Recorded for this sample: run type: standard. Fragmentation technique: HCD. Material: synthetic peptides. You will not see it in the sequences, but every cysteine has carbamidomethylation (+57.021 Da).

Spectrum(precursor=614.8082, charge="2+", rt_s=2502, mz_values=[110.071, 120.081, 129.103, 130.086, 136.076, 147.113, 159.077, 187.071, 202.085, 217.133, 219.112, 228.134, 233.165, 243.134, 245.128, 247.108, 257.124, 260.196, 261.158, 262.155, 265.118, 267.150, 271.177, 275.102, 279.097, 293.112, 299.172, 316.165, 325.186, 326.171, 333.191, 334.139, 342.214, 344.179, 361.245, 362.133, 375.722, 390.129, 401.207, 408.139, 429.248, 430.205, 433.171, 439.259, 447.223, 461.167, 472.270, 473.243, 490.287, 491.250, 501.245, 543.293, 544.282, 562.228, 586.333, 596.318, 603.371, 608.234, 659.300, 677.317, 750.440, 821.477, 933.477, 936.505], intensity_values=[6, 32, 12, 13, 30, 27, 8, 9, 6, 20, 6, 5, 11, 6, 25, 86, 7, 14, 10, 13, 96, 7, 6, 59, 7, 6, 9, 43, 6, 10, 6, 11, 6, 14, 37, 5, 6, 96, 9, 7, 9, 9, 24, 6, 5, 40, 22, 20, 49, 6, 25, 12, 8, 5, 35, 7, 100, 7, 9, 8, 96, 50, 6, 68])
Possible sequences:
1) EYDAFIETIK (0.99)
Molecular formula: C57H85N11O19
Precursor mass error: -0.4 ppm
Intensity explained: 67%
Fragment ions: 603.37 y5+, 750.44 y6+, 390.13 b3-H2O+, 265.12 a2+, 936.51 y8+, 275.10 b2-H2O+, 821.48 y7+, 490.29 y4+, 461.17 b4-H2O+, 361.25 y3+, 120.08 imm F, 136.08 imm Y, 147.11 y1+, 260.20 y2+, 344.18 int. IET, 130.09 y1-NH3+, 129.10 y1-H2O+, 334.14 int. DAF, 233.17 int. FI-CO, 326.17 int. IET-H2O, 261.16 int. FI, 187.07 int. DA, 159.08 int. DA-CO, 408.14 b3+, 608.23 b5-H2O+, 279.10 int. YD, 491.25 int. FIET, 219.11 int. AF, 375.72 y6++, 243.13 int. IE, 293.11 b2+, 447.22 int. DAFI